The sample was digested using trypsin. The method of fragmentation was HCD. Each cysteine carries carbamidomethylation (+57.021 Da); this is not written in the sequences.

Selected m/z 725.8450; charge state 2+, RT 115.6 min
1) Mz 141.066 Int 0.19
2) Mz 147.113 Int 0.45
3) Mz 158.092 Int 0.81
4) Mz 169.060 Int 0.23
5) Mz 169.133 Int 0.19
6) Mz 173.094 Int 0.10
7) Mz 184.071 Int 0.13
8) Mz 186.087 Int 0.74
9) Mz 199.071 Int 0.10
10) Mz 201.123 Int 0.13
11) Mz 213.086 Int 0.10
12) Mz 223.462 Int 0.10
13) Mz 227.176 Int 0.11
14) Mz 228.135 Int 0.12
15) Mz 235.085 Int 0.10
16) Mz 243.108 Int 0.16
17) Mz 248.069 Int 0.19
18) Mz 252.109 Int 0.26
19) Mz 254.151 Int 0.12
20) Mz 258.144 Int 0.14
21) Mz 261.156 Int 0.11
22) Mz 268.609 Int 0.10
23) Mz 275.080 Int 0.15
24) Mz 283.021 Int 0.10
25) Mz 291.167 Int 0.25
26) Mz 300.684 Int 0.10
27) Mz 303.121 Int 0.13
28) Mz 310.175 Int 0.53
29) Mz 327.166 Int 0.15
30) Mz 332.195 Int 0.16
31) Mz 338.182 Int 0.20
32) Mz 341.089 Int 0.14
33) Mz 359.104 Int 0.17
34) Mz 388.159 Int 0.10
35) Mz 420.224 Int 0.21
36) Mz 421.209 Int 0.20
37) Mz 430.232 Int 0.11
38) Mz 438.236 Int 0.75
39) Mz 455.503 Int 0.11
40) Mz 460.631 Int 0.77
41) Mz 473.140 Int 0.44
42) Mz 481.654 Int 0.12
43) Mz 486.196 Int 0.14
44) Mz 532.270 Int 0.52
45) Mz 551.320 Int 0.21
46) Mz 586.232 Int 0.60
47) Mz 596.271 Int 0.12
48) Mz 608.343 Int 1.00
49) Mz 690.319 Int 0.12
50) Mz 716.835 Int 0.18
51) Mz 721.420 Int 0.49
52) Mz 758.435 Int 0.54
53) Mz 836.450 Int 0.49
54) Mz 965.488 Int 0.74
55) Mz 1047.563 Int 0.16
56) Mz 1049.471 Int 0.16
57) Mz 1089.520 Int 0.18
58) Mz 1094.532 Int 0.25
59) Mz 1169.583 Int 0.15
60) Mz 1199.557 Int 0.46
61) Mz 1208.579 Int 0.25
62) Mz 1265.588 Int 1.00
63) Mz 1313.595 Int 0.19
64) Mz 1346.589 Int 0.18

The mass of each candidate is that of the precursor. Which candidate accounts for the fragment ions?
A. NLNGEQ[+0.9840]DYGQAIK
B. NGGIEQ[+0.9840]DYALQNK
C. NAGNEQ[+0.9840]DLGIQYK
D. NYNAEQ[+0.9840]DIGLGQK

C
Matches among the b and y ions: 2 for A, 2 for B, 14 for C and 3 for D.

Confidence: almost certain, 99%
Explained peaks: y1+ 147.113 | a2+ 158.092 | b2-NH3+ 169.060 | b2+ 186.087 | b3+ 243.108 | y2+ 310.175 | y3-H2O+ 420.224 | y3-NH3+ 421.209 | y3+ 438.236 | b5+ 486.196 | y4+ 551.320 | y10-NH3++ 596.271 | y5+ 608.343 | prec-H2O++ 716.835 | y6+ 721.420 | y7+ 836.450 | y8+ 965.488 | y9+ 1094.532 | y10+ 1208.579 | y11+ 1265.588